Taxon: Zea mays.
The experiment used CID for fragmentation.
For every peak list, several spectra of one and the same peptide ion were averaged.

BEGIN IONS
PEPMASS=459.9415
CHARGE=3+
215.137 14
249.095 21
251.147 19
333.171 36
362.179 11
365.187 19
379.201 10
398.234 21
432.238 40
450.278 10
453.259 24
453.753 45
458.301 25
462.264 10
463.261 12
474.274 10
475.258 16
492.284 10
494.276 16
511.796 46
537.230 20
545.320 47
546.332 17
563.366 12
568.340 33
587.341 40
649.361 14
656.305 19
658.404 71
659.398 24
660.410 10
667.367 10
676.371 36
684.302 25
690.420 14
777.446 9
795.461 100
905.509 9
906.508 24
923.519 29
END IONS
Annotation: y3 = 333.17 | y4 = 432.24 | y5 = 545.32 | y6 = 658.40 | y7 = 795.46 | y7++ = 398.23 | y8 = 923.52 | y8++ = 462.26 | y9++ = 511.80 | y10++ = 568.34 | y7-H2O = 777.45 | y8-H2O = 905.51 | y8-H2O++ = 453.26 | y8-NH3++ = 453.75 | a2 = 215.14 | int(HL) = 251.15 | int(VQH) = 365.19 | int(QHL) = 379.20 | int(QHLL) = 492.28 | y5 isotope = 546.33 | y6 isotope = 659.40 | y6 2nd isotope = 660.41
Interpretation: ELLVQHLLVGEK
Probability: 99%
Mods: none; Chemical formula: C63H108N16O18; Calculated monoisotopic mass: 1376.8028 Da; Share of listed intensity explained: 66%; Cleavages seen: 8 of 11; Order taken from the database: E1-L2, G10-K12